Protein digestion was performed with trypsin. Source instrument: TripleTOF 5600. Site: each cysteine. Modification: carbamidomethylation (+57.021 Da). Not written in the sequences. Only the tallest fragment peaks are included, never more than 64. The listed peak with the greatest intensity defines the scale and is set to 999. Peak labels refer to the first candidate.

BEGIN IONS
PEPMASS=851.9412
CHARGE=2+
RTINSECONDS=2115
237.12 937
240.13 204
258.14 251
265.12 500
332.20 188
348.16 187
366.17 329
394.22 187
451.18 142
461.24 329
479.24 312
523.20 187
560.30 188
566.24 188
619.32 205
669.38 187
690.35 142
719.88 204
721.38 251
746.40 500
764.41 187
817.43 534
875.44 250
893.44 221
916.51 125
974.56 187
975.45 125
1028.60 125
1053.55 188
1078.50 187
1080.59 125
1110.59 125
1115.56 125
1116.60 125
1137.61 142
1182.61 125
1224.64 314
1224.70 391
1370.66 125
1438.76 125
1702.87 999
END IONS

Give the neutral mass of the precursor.
The value is 1701.868 Da, the product of (m/z − 1.00728) and 2.

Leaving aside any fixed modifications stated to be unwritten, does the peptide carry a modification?
No, there is none to report.

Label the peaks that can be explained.
y3: 332.20
y4: 461.24
y5: 560.30
y7: 746.40
y8: 817.43
y9: 916.51
y10: 1053.55
y11: 1110.59
y13: 1224.64
y14++: 669.38
y15: 1438.76
y15++: 719.88
b2: 265.12
b3: 366.17
b10++: 479.24
y2-NH3: 258.14
b3-H2O: 348.16
a2: 237.12
precursor: 1702.87

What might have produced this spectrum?
TYTIGGGHVASVVEGQK
Estimated probability: 99%

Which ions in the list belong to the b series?
b2, b3 and b10.